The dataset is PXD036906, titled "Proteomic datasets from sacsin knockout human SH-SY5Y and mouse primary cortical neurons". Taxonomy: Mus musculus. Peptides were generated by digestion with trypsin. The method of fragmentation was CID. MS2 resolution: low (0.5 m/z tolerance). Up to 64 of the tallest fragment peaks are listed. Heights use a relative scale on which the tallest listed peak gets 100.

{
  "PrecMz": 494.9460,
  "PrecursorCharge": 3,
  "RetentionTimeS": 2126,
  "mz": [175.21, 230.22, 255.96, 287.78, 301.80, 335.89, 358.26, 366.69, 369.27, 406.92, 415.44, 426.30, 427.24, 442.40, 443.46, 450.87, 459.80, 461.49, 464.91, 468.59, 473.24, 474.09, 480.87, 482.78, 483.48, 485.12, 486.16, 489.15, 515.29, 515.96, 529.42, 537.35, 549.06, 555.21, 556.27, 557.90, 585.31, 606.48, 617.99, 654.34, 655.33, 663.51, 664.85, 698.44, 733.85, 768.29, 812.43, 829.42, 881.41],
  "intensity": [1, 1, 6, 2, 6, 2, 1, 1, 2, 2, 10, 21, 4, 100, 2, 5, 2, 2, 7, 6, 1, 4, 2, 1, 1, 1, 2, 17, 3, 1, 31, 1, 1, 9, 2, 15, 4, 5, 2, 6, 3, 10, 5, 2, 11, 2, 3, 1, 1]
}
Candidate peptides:
1) [TMT6plex]-RSEINVEGPPR: 0.99
Elemental formula: C60[13C]4H108N19[15N]O20 | Calculated mass: 1481.8153 Da | Mass error: +0.6 ppm | Taxon: Mus musculus | Observed mass: 1481.816 Da | Peptide ends: one end was not made by the enzyme
Assigned peaks: 369.27 y3, 426.30 y4, 555.21 y5, 654.34 y6, 301.80 b3^2, 415.44 b5^2, 464.91 b6^2, 529.42 b7^2, 557.90 b8^2, 606.48 b9^2, 585.31 b3-NH3, 812.43 b5-NH3, 489.15 p-H2O^3, 427.24 y4+i, 556.27 y5+i, 655.33 y6+i